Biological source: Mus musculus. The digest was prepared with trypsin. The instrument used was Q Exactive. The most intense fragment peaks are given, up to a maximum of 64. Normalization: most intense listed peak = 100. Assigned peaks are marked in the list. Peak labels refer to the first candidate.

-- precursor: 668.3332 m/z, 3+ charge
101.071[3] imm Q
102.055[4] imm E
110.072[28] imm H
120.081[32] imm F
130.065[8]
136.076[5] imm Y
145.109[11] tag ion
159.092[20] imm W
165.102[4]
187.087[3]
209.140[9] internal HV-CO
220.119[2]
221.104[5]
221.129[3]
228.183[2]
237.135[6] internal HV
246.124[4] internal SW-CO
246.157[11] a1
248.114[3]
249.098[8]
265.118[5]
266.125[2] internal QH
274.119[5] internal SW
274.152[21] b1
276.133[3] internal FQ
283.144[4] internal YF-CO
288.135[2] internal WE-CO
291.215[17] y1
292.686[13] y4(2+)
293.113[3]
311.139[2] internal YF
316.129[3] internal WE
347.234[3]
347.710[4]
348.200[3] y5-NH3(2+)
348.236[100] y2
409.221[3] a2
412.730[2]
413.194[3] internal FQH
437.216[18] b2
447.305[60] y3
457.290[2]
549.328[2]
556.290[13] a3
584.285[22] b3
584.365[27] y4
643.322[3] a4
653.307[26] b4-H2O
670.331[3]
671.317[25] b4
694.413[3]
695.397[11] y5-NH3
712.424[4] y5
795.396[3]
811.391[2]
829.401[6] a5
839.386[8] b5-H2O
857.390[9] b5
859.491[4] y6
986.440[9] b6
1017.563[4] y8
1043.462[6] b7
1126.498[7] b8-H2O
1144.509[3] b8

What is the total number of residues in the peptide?
The peptide has 14 residues.

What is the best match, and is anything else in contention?
(itraq4)-EYFSWEGTFQHVGK(itraq4) [0.99]

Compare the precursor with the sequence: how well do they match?
The m/z calculates to 668.3349, so the error is -2.5 ppm.